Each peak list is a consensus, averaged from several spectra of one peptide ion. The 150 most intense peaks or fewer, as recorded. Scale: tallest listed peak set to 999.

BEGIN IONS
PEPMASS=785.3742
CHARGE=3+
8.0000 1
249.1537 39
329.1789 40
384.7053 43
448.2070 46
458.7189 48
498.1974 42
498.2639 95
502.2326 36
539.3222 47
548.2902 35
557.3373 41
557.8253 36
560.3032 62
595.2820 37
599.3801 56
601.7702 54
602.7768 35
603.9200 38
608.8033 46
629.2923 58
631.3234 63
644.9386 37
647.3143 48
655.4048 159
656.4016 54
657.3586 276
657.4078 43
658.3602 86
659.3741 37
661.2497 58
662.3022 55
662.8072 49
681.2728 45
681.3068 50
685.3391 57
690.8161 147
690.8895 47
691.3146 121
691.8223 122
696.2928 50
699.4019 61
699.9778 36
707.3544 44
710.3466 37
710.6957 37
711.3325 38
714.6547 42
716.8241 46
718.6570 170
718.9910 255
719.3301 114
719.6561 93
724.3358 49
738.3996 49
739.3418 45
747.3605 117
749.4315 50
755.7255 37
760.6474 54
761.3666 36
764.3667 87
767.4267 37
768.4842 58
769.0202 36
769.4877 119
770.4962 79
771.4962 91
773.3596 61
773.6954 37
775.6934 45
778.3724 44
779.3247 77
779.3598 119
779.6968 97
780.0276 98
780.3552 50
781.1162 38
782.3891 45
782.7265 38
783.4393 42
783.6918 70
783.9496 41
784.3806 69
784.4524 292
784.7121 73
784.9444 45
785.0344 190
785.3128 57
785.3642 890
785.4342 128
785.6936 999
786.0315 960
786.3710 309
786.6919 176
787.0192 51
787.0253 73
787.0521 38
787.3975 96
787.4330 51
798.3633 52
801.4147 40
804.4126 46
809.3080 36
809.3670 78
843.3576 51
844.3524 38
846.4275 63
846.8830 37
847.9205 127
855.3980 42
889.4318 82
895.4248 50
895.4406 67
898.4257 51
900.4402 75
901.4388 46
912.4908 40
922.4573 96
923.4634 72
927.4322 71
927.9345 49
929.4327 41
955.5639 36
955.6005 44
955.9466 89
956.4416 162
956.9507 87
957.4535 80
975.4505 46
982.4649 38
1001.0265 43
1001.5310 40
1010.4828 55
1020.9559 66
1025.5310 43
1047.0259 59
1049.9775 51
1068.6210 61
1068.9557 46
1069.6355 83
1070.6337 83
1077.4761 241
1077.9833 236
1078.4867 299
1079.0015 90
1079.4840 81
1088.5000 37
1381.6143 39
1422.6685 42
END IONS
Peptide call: YGNPTIYITENGMDQPGNLTR, fairly confident
Intensity explained: 36%; Order taken from the database: Y1-N3, P4-Y7, T9-E10, G12-M13, D14-Q15, G17-R21
Labelled peaks: y6++ 329.1789, y7-NH3++ 384.7053, y5 560.3032, y11++ 601.7702, b6-NH3 629.2923, y6 657.3586, y6 isotope 658.3602, y6 2nd isotope 659.3741, y13++ 716.8241, y14-H2O++ 764.3667, y14++ 773.3596, parent-H2O+++ 779.3598, parent-H2O+++ isotope 779.6968, parent-H2O+++ 2nd isotope 780.0276, parent-H2O+++ 3rd isotope 780.3552, parent+++ 785.3642, parent+++ isotope 785.6936, parent+++ 2nd isotope 786.0315, parent+++ 3rd isotope 786.3710, b7 809.3670, y8 900.4402, y8 isotope 901.4388, b8 922.4573, b8 isotope 923.4634, y18++ 1010.4828, y10 1088.5000

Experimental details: The specimen is from Zea mays. Fragmentation method: CID.